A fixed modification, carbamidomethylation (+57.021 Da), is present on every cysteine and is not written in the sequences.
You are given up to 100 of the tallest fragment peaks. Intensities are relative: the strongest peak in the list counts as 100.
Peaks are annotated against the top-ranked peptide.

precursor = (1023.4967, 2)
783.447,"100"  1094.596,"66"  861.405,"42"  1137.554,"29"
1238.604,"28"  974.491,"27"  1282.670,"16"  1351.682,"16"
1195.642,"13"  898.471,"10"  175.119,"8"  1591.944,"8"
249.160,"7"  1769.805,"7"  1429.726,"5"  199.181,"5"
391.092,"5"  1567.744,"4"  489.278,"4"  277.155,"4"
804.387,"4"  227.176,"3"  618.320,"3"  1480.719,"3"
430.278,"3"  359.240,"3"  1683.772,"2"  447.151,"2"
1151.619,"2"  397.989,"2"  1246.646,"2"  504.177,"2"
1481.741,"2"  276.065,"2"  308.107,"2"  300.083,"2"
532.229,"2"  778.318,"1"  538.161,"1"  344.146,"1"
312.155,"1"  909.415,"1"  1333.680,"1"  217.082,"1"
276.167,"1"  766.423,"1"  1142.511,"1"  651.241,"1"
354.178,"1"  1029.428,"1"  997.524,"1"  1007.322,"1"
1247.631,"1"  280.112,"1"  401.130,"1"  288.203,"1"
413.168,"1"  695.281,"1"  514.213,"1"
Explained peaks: 175.119 = y1, 276.167 = y2, 489.278 = y4, 618.320 = y5, 804.387 = y7, 861.405 = y8, 974.491 = y9, 1137.554 = y10, 1238.604 = y11, 1351.682 = y12, 1480.719 = y13, 1567.744 = y14, 1769.805 = y16, 277.155 = b2, 695.281 = b6, 909.415 = b8, 1333.680 = y12-H2O, 249.160 = a2, 217.082 = SE internal
Peptide call: YLSDSELTYLGGEENVTR (prob. 90%)
Modified residues: none
Chemical formula: C88H136N22O34
Intensity explained: 41%
Backbone bonds with an ion: 13 of 17
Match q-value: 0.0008
Neutral mass: 2044.979 Da
Stretches of unproven order: Y1-L2, S3-D4, G12-E13, N15-V16

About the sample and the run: The sample derives from Schistosoma mansoni. The sample: material: esophageal fragment; time: adult, 45 days after mouse infection. The sample was digested using trypsin.